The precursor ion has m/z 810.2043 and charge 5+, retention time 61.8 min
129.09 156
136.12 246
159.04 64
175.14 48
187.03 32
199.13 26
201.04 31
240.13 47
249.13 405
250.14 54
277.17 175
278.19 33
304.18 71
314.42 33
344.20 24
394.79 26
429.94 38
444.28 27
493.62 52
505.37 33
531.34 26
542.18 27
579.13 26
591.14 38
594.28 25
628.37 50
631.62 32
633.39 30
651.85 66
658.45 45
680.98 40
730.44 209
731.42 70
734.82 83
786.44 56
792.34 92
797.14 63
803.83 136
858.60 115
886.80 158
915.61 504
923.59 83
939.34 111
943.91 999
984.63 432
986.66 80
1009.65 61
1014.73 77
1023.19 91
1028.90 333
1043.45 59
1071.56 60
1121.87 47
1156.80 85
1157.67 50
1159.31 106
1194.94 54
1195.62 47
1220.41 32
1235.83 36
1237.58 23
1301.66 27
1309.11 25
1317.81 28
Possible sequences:
1. LYLDDSEKPLEENLADNDKECVIVWEKKPTVEER | 99%
PTMs: none
Elemental formula: C177H280N44O62S
Calculated mass: 4045.9830 Da
Share of listed intensity explained: 42%
Protein match: E3 SUMO-protein ligase RanBP2 (Ranbp2, Q9ERU9)
Protein positions: 2525-2558
Precursor neutral mass: 4045.985 Da
Order not shown by the fragments: L1-Y2, L3-D4, D5-K8, L10-E11, E12-A15, N17-V24, W25-E26, T30-E32
Ions assigned:
y23+++	915.61
a2	249.13
y26+++	1028.90
imm Y	136.12
y6	730.44
b2	277.17
y7	858.60
y19++	1159.31
b16++	923.59
y18+++	734.82
y8	986.66
y2	304.18
y6 13C	731.42
y1	175.14
y7++	429.94
b4	505.37
y5	633.39
y10	1301.66
b9++	531.34

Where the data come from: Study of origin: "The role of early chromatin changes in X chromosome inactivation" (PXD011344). Source organism: Mus musculus. Sample details: strain: TX1072 female embryonic stem cell line or derived clone; material: embryonic stem cell nuclear extract; extract: anti-FLAG immunoprecipitation, on-bead digest. Protease: trypsin. MS2 spectra: HCD, acquired on Orbitrap Fusion. The fragment scans are low resolution (about ±0.5 m/z).